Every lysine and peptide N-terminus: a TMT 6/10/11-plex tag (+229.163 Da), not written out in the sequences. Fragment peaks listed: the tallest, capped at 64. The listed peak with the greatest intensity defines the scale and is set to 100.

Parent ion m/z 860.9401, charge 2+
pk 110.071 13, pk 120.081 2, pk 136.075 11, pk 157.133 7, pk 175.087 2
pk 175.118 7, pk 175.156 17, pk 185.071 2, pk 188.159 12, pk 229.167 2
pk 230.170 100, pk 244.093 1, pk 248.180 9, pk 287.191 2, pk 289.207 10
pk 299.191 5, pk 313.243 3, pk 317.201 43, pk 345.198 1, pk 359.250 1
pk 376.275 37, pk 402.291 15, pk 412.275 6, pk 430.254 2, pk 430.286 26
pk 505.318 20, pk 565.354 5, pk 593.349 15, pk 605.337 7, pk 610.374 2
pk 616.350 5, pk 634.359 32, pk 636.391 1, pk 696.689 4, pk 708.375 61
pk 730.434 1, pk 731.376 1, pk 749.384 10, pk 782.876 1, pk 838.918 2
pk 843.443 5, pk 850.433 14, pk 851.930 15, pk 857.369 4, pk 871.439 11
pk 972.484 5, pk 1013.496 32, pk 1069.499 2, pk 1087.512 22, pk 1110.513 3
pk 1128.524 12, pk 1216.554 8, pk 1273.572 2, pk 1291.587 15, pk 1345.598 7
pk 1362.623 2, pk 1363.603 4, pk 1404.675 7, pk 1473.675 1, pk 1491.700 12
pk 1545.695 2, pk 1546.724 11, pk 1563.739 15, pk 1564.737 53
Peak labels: 136.08 -> imm Y, 230.17 -> intact tag, 289.21 -> a1, 317.20 -> b1, 359.25 -> y1-17, 376.28 -> y1, 402.29 -> a2, 412.28 -> b2-18, 430.29 -> b2, 505.32 -> y2, 565.35 -> a3, 593.35 -> b3, 616.35 -> y3-18, 634.36 -> y3, 708.38 -> b4, 731.38 -> y4-18, 749.38 -> y4, 843.44 -> a5, 850.43 -> y5, 851.93 -> p-18^2+, 871.44 -> b5, 972.48 -> b6, 1013.50 -> y6, 1069.50 -> b7-18, 1087.51 -> b7, 1110.51 -> y7-18, 1128.52 -> y7, 1216.55 -> b8, 1273.57 -> y8-18, 1291.59 -> y8, 1345.60 -> b9, 1404.68 -> y9
Assignment: SIYDYTDEEK (99%)
Modified residues: only the fixed ones
Calculated monoisotopic mass: 1719.8609 Da
Bond coverage: 9 of 9
Protein match: Peptidyl-prolyl cis-trans isomerase FKBP35 (FKBP35, Q8I4V8)
Residues: 131-140
Taxon: Plasmodium falciparum
Neutral mass: 1719.866 Da

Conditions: Taxon: Plasmodium falciparum. Protein digestion was performed with trypsin.